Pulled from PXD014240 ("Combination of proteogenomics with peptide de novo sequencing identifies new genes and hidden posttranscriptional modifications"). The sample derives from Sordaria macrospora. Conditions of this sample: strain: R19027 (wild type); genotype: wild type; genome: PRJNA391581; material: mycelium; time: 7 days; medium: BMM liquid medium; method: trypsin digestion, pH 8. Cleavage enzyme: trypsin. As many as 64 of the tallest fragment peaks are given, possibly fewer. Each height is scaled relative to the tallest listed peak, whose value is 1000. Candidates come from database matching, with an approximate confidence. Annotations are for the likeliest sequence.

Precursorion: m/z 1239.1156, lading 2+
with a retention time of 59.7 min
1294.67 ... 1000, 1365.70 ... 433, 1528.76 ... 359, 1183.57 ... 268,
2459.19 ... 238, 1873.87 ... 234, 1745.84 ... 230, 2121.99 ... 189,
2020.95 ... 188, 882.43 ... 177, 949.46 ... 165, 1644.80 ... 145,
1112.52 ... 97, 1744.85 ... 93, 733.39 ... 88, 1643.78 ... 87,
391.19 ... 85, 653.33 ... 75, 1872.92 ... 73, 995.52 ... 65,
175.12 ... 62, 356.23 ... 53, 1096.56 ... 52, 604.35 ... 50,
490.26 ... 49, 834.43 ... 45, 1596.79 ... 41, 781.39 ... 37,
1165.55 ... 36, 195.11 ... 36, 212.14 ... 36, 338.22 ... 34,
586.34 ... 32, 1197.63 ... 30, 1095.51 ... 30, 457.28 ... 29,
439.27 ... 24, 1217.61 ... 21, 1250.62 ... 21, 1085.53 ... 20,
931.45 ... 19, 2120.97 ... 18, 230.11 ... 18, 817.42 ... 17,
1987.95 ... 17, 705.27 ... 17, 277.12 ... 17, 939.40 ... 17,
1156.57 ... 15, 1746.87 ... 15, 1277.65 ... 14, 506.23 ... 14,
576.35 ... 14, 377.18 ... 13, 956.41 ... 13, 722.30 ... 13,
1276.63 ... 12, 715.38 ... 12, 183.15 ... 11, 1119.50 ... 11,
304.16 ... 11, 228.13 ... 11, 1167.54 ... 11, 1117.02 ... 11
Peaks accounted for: 175.12 is y1 +R; 304.16 is y2 +E; 391.19 is y3 +S; 490.26 is y4 +V; 653.33 is y5 +Y; 781.39 is y6 +Q; 882.43 is y7 +T; 995.52 is y8 +I; 1096.56 is y9 +T; 1197.63 is y10 +T; 1294.67 is y11 +P; 1365.70 is y12 +A; 1528.76 is y13 +Y; 1643.78 is y14 +D; 1744.85 is y15 +T; 1873.87 is y16 +E; 2020.95 is y17 +F; 2121.99 is y18 +T; 356.23 is b3 +KVQ; 457.28 is b4 +T; 604.35 is b5 +F; 733.39 is b6 +E; 834.43 is b7 +T; 949.46 is b8 +D; 1112.52 is b9 +Y; 1183.57 is b10 +A; 1987.95 is b17; 1277.65 is y11-NH3; 1117.02 is y19-NH3++; 338.22 is b3-H2O; 439.27 is b4-H2O; 586.34 is b5-H2O; 715.38 is b6-H2O; 817.42 is b7-NH3; 931.45 is b8-H2O; 1095.51 is b9-NH3; 1165.55 is b10-H2O; 576.35 is a5; 228.13 is internal VQ; 230.11 is internal QT; 277.12 is internal FE; 377.18 is internal QTF; 506.23 is internal QTFE; 1644.80 is y14 M+1
Best hit: KVQTFETDYAPTTITQYVSER
Chance of being right: 99%
Modifications: none; Precursor mass error: +1.8 ppm; Intensity explained: 84%; Backbone bonds with an ion: 18 of 20; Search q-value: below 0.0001; From protein: Presequence protease, mitochondrial (SMACR_03974, A0A8S9A2H5); Residues: 9-29; Observed mass: 2476.217 Da; Order not fixed by the main ion series: K1-Q3